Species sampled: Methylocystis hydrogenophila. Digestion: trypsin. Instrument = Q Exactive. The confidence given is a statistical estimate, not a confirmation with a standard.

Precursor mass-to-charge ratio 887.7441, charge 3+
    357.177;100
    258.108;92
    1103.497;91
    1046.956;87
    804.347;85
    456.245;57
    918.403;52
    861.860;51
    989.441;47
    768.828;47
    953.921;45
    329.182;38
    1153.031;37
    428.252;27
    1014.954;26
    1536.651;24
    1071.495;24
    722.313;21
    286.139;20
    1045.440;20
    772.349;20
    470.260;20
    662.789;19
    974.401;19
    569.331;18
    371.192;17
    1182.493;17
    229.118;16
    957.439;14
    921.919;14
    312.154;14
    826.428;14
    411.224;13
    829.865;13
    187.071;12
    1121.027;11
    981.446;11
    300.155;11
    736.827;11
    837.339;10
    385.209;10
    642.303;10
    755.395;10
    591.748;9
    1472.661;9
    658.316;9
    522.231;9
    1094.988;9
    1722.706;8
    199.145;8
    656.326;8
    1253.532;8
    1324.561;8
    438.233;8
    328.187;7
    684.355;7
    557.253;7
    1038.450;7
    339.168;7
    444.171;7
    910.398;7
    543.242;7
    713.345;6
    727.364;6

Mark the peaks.
187.071 GE internal
199.145 VV internal
229.118 EV internal
258.108 b3
286.139 GEV internal
300.155 IDA internal
328.187 EVV internal
329.182 a4
339.168 b4-H2O
357.177 b4
371.192 IDAA internal
385.209 GEVV internal
428.252 a5
438.233 b5-H2O
456.245 b5
522.231 y4
569.331 b6
591.748 y10++
658.316 y6-CH4SO
662.789 y12++
684.355 b7
722.313 y6
736.827 y14-CH4SO++
755.395 b8
768.828 y14++
772.349 y15-CH4SO++
804.347 y15++
826.428 b9
829.865 y16-CH4SO++
837.339 y7
861.860 y16++
910.398 y8-CH4SO
918.403 y17++
921.919 y18-CH4SO++
953.921 y18++
957.439 y19-CH4SO++
974.401 y8
989.441 y19++
1014.954 y20-CH4SO++
1038.450 y20-NH3++
1045.440 y9
1046.956 y20++
1071.495 y21-CH4SO++
1094.988 y21-NH3++
1103.497 y21++
1121.027 y22-CH4SO++
1153.031 y22++
1182.493 y10
1253.532 y11
1324.561 y12
1536.651 y14
1722.706 y16

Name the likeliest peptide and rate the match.
AGEVVIDAAIDAPDAAHAHDAEAM[Oxidation]ER
Posterior probability: 0.99